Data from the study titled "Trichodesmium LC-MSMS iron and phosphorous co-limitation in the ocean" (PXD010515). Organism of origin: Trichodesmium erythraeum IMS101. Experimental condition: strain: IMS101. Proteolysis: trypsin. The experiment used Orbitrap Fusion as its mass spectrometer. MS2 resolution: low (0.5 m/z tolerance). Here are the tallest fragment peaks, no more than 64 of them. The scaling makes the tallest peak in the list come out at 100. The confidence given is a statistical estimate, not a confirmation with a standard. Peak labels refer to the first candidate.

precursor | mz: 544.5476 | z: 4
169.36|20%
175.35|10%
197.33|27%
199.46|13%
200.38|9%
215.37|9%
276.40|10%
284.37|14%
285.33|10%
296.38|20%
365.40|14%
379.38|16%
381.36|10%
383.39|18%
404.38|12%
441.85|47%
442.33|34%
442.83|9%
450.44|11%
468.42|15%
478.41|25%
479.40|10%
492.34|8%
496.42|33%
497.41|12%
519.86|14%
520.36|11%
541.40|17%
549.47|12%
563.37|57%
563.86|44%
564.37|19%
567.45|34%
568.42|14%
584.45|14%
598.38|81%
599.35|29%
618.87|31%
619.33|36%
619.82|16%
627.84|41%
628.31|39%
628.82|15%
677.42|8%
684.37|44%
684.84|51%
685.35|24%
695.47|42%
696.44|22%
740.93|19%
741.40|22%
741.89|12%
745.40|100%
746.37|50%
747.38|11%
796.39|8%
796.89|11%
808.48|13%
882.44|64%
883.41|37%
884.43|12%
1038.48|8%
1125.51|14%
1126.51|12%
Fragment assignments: 197.33 (b2) | 296.38 (b3) | 383.39 (b4) | 404.38 (y3) | 441.85 (y7²⁺) | 468.42 (a5) | 478.41 (b5-H2O) | 479.40 (b5-H2O 13C) | 496.42 (b5) | 497.41 (b5 13C) | 519.86 (y9²⁺) | 541.40 (y4) | 549.47 (b6-H2O) | 563.37 (y10²⁺) | 567.45 (b6) | 568.42 (b6 13C) | 598.38 (y5) | 599.35 (y5 13C) | 627.84 (y11²⁺) | 677.42 (b7-H2O) | 684.84 (y12²⁺) | 695.47 (b7) | 696.44 (b7 13C) | 740.93 (y13²⁺) | 745.40 (y6) | 746.37 (y6 13C) | 808.48 (b8) | 882.44 (y7) | 883.41 (y7 13C) | 1038.48 (y9) | 1125.51 (y10) | 1126.51 (y10 13C)
Suggested sequence: PVVSLAQLLESGVHFGHQTR - secure
Molecular formula: C97H155N29O28 | Mass error: +0.8 ppm | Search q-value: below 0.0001 | Protein: Small ribosomal subunit protein uS2 (rpsB, Q116Q2) | Protein positions: 2-21 | Observed mass: 2174.161 Da | Stretches of unproven order: P1-V2, G12-V13, Q18-R20